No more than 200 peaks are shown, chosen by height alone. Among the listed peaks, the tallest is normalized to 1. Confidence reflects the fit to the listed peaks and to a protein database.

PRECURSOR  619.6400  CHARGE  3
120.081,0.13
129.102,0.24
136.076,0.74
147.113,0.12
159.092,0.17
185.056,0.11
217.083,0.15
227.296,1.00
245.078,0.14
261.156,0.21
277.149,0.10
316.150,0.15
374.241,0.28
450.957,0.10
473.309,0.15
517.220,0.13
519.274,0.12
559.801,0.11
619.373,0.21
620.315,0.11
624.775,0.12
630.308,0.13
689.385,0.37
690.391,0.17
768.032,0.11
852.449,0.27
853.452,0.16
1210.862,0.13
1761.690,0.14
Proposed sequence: WFNSILDEYSEVLNK (confidence 90%)
Modifications: none; Formula: C86H125N19O27; Mass error: -0.6 ppm; Bonds covered: 6 of 14; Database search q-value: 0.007; Order taken from the database: W1-E8, S10-E11
Marked peaks:
m/z 120.081: Imm-F
m/z 129.102: y1-H2O+
m/z 136.076: Imm-Y
m/z 147.113: y1+
m/z 159.092: Imm-W
m/z 217.083: internal SE
m/z 245.078: internal DE
m/z 261.156: y2+
m/z 316.150: internal SEV
m/z 374.241: y3+
m/z 473.309: y4+
m/z 517.220: b4-H2O+
m/z 630.308: b5-H2O+
m/z 689.385: y6+
m/z 690.391: y6+ iso1
m/z 852.449: y7+
m/z 853.452: y7+ iso1

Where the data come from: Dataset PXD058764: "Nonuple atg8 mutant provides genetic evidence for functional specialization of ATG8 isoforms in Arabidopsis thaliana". Source species: Arabidopsis thaliana. Recorded for this sample: strain: Col-0; material: seedlings, 7-day-old; extract: streptavidin pull-down of biotinylated proteins, on-bead trypsin digest. The sample was digested using trypsin. The peptide ions were fragmented by HCD; the mass spectrometer was Orbitrap Exploris 480.